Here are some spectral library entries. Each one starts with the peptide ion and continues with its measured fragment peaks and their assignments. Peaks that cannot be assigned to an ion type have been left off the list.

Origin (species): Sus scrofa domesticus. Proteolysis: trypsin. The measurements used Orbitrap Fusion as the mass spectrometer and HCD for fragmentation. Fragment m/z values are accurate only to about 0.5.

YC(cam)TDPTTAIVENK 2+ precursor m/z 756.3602
129.1;0.335 = y1-18
147.0;0.322 = y1
244.1;0.177 = y2-17
261.2;0.360 = y2
296.0;0.282 = a2
324.1;0.949 = b2
372.2;0.340 = y3-18
390.2;0.247 = y3
489.2;0.524 = y4
540.1;0.133 = b4
602.4;0.213 = y5
656.4;0.138 = y6-17
673.3;0.225 = y6
774.5;0.131 = y7
858.4;0.301 = y8-17
875.6;0.133 = y8
972.6;1.000 = y9
973.6;0.513 = y9+i
1087.4;0.246 = y10
1088.5;0.211 = y10+i
1188.6;0.423 = y11
1189.5;0.287 = y11+i
Posterior probability: 0.99

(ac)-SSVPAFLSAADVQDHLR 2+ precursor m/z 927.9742
175.2;0.093 = y1
217.2;0.071 = b2
288.2;0.339 = y2 or a3
298.2;0.512 = b3-18
316.1;1.000 = b3
413.2;0.093 = b4
425.4;0.362 = y3
426.4;0.115 = y3+i
456.4;0.083 = a5
484.4;0.236 = b5
540.4;0.054 = y4
556.5;0.051 = y10^2
631.6;0.131 = b6
668.6;0.200 = y5
669.6;0.065 = y5+i
677.7;0.050 = y12-18^2
767.7;0.402 = y6
768.8;0.089 = y6+i
770.6;0.229 = y14^2
882.7;0.322 = y7
883.6;0.107 = y7+i
953.8;0.435 = y8
954.8;0.129 = y8+i
1024.8;0.440 = y9
1025.9;0.206 = y9+i
1093.9;0.063 = y10-18
1111.8;0.958 = y10
1112.8;0.404 = y10+i
1225.0;0.458 = y11
1226.0;0.250 = y11+i
1372.1;0.153 = y12
1373.1;0.115 = y12+i
1540.2;0.540 = y14
1541.2;0.404 = y14+i
Posterior probability: 0.99